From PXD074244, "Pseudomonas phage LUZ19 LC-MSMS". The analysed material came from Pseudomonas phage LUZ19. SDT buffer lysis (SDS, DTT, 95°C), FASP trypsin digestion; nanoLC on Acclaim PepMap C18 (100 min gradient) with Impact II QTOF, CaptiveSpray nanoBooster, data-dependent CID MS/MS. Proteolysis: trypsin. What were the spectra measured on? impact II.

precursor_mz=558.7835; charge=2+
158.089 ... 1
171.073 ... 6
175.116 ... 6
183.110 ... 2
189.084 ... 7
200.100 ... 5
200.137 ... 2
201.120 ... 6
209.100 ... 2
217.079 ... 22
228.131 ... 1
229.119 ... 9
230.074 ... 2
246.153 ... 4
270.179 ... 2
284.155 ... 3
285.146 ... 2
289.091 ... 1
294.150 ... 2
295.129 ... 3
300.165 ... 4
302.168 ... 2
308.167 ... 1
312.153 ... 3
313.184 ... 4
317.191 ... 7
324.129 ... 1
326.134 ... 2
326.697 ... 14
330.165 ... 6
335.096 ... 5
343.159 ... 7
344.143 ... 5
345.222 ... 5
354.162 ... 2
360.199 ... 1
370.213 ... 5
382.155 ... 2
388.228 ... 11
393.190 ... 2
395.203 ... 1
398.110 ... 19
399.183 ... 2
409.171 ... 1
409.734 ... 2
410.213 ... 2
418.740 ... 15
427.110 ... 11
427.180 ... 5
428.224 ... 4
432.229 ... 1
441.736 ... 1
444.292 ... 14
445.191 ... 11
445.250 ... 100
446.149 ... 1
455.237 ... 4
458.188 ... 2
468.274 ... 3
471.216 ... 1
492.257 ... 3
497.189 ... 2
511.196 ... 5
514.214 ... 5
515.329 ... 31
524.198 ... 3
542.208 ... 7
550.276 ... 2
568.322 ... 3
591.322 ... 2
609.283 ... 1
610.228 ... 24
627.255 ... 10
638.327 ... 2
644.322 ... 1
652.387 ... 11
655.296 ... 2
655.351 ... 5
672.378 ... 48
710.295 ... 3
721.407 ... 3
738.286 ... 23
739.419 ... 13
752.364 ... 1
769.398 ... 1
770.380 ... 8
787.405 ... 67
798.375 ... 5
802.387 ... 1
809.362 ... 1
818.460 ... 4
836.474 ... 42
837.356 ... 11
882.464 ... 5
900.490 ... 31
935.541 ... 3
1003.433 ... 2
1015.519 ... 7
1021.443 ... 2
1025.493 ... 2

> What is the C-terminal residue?
Arginine [R].

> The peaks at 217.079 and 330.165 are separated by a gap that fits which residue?
gap=113.086; residue=leucine or isoleucine (L/I); residue mass=113.084

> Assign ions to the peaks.
175.116 y1 +R | 246.153 y2 +A | 317.191 y3 +A | 388.228 y4 +A | 445.250 y5 +G | 672.378 y7 +NL | 787.405 y8 +D | 900.490 y9 +L | 1015.519 y10 +D | 217.079 b2 +TD | 330.165 b3 +L | 445.191 b4 +D | 300.165 y3-NH3 | 428.224 y5-NH3 | 655.351 y7-NH3 | 769.398 y8-H2O | 770.380 y8-NH3 | 882.464 y9-H2O | 441.736 y9-H2O++ | 312.153 b3-H2O | 427.180 b4-H2O | 542.208 b5-NH3 | 655.296 b6-NH3 | 189.084 a2 | 302.168 a3 | 550.276 prec-NH3++ | 200.137 NL-CO internal | 228.131 NL internal | 229.119 DL internal | 313.184 LGAA internal | 343.159 LDN internal | 344.143 DLD internal | 458.188 DLDN internal

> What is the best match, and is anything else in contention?
TDLDNLGAAAR - secure

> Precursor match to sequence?
The m/z should be 558.7858 in theory, so the error is -4.2 ppm.

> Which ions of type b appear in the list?
b2, b3 and b4.

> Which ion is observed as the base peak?
m/z: 445.250 | Ion: y5 | Description: the last 5 residues (GAAAR), charge 1+